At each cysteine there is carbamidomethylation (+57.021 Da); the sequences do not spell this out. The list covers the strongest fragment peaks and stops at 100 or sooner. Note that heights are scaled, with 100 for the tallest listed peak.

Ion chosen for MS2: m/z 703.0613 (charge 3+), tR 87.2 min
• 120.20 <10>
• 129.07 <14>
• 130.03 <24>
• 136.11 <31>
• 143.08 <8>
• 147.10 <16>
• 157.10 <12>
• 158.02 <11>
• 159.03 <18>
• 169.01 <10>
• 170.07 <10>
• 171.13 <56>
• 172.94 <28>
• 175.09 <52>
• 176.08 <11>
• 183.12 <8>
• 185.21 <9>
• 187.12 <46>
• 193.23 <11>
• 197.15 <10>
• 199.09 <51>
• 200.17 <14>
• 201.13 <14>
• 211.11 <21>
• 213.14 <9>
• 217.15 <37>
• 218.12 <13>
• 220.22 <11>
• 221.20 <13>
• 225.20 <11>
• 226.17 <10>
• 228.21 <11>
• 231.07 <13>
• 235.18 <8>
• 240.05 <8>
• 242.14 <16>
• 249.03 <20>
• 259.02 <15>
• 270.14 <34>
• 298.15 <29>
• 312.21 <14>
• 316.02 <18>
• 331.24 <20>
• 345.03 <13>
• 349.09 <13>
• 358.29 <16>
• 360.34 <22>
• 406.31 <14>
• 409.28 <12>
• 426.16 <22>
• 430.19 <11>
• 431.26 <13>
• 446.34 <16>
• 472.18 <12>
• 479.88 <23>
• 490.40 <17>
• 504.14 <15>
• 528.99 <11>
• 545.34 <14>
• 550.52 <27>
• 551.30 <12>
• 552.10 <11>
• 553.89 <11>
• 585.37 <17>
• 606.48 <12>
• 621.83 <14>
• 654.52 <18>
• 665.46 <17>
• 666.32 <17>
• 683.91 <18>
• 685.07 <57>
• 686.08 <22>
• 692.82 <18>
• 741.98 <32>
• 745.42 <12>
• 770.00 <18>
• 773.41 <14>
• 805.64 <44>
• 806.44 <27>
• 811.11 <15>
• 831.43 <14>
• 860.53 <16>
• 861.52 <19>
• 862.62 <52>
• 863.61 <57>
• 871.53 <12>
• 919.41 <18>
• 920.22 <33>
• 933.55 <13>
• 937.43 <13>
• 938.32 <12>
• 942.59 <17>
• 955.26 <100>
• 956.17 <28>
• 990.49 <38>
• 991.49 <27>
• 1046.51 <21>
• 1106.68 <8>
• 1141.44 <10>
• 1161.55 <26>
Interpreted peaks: 955.26 -> y18 2+; 685.07 -> y12 2+; 171.13 -> a2; 175.09 -> y1; 199.09 -> b2; 805.64 -> y15 2+; 270.14 -> b3; 331.24 -> y2; 861.52 -> y7; 919.41 -> y17 2+; 770.00 -> y14 2+; 446.34 -> y3; 242.14 -> a3; 545.34 -> y4; 831.43 -> b17 2+
Call: VVALDAGLPITVPGMQVDRR [0.99]
Modified residues: none
Chemical formula: C92H159N27O27S
Calculated monoisotopic mass: 2106.1619 Da
Error: +0.1 ppm
Intensity explained: 26%
Cleavages seen: 10 of 19

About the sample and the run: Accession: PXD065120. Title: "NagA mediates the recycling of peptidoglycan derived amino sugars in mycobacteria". The sample was prepared from Mycolicibacterium smegmatis. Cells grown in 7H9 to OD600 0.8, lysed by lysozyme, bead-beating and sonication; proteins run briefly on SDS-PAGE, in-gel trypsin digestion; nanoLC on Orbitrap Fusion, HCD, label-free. Protein digestion was performed with trypsin. Instrument of acquisition: Orbitrap Fusion. Low-resolution MS/MS; allow 0.5 m/z on fragment masses.